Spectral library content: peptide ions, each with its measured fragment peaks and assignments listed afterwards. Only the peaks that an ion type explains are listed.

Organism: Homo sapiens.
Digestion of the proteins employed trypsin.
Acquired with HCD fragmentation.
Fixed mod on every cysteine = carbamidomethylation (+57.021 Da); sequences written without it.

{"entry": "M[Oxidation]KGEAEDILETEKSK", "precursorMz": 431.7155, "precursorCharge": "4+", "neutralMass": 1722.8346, "ions": [[102.055, 79, "Imm-E"], [129.102, 52, "y1-H2O"], [130.085, 12, "y1-NH3"], [147.112, 16, "y1"], [201.123, 100, "int(DI-CO)"], [212.140, 10, "b2-CH4SO"], [215.138, 18, "int(LE-CO)"], [229.118, 30, "int(DI)"], [231.604, 10, "b4^2"], [234.146, 18, "y2"], [243.134, 13, "int(LE)"], [245.077, 12, "int(ED)"], [276.137, 19, "b2"], [331.646, 10, "b6^2"], [333.162, 13, "b3"], [342.204, 10, "int(DIL)"], [352.186, 22, "y6-H2O^2"], [356.220, 14, "int(ILE)"], [362.242, 12, "y3"], [386.206, 13, "int(KGEA)"], [389.161, 9, "b7^2"], [417.732, 61, "y7^2"], [434.211, 11, "a4"], [462.203, 39, "b4"], [469.242, 11, "b5-CH4SO"], [474.276, 17, "y8^2"], [491.288, 20, "y4"], [531.785, 41, "y9^2"], [533.239, 39, "b5"], [574.321, 11, "y5-H2O"], [587.313, 17, "y10-H2O^2"], [592.330, 70, "y5"], [721.371, 81, "y6"], [777.322, 22, "b7"], [834.458, 60, "y7"]]}
Chance of being right: 99%

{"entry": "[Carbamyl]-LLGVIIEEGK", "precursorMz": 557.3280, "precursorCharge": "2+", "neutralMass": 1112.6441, "ions": [[129.102, 100, "a1"], [130.086, 14, "y1-NH3"], [147.112, 22, "y1"], [157.097, 93, "b1"], [171.112, 8, "int(LG)"], [187.071, 4, "int(EG)"], [199.180, 23, "int(II-CO)"], [204.133, 14, "y2"], [227.174, 13, "int(II)"], [242.185, 6, "a2"], [270.180, 46, "b2"], [315.164, 6, "y3-H2O"], [327.201, 38, "b3"], [333.175, 11, "y3"], [383.262, 6, "int(LGVI)"], [426.270, 7, "b4"], [444.206, 9, "y4-H2O"], [462.218, 19, "y4"], [575.301, 24, "y5"], [688.382, 35, "y6"], [940.529, 8, "y9-NH3"]]}
Chance of being right: 99%

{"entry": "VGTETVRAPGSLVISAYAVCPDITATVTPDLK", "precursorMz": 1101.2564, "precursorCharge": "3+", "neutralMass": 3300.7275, "ions": [[129.103, 12, "a2"], [136.076, 28, "Imm-Y"], [201.124, 9, "int(TV)"], [213.088, 19, "int(PD)"], [235.108, 11, "int(AY)"], [260.197, 24, "y2"], [322.140, 11, "int(SAY)"], [326.172, 14, "int(PDI)"], [355.198, 11, "int(PGSL)"], [373.118, 11, "int(CPD)"], [393.178, 11, "int(SAYA)"], [427.220, 9, "int(PDIT)"], [454.267, 15, "y4-H2O"], [472.278, 65, "y4"], [486.203, 11, "int(CPDI)"], [573.326, 59, "y5"], [575.816, 25, "b12-H2O^2"], [584.821, 45, "b12^2"], [625.350, 10, "b13-H2O^2"], [625.852, 11, "b13-H2O^2+i"], [634.355, 51, "b13^2"], [672.394, 14, "y6"], [690.897, 22, "b14^2"], [715.865, 10, "y13^2"], [716.366, 11, "y13^2+i"], [734.414, 15, "b15^2"], [743.407, 11, "b7"], [760.927, 29, "b16-H2O^2"], [761.429, 32, "b16-H2O^2+i"], [769.933, 11, "b16^2"], [770.434, 13, "b16^2+i"], [773.443, 25, "y7"], [814.444, 25, "b8"], [844.480, 20, "y8"], [851.464, 10, "b17^2"], [886.982, 9, "b18^2"], [887.482, 12, "b18^2+i"], [945.527, 30, "y9"], [1055.551, 12, "b11"], [1058.610, 11, "y10"], [1168.635, 37, "b12"], [1267.703, 39, "b13"], [1270.691, 100, "y12"], [1380.787, 18, "b14"], [1381.790, 19, "b14+i"], [1430.723, 52, "y13"], [1529.792, 24, "y14"], [1530.794, 28, "y14+i"], [1538.857, 13, "b16"], [1600.829, 13, "y15"], [1601.833, 15, "y31^2"]]}
Chance of being right: 98%

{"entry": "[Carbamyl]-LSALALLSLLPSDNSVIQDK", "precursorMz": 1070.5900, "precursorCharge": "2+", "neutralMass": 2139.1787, "ions": [[129.102, 16, "a1"], [130.086, 5, "y1-NH3"], [147.113, 10, "y1"], [157.096, 5, "b1"], [183.149, 14, "int(LP-CO)"], [201.123, 6, "int(LS)"], [211.143, 14, "int(LP)"], [226.118, 6, "b2-H2O"], [242.148, 4, "int(IQ)"], [297.154, 13, "b3-H2O"], [315.166, 28, "b3"], [372.186, 5, "y3-H2O"], [428.248, 47, "b4"], [499.286, 100, "b5"], [503.280, 9, "y4"], [612.369, 74, "b6"], [725.455, 21, "b7"], [794.477, 17, "b8-H2O"], [803.420, 16, "y7"], [1102.532, 80, "y10"], [1328.692, 5, "y12"], [1415.726, 13, "y13"]]}
Chance of being right: 99%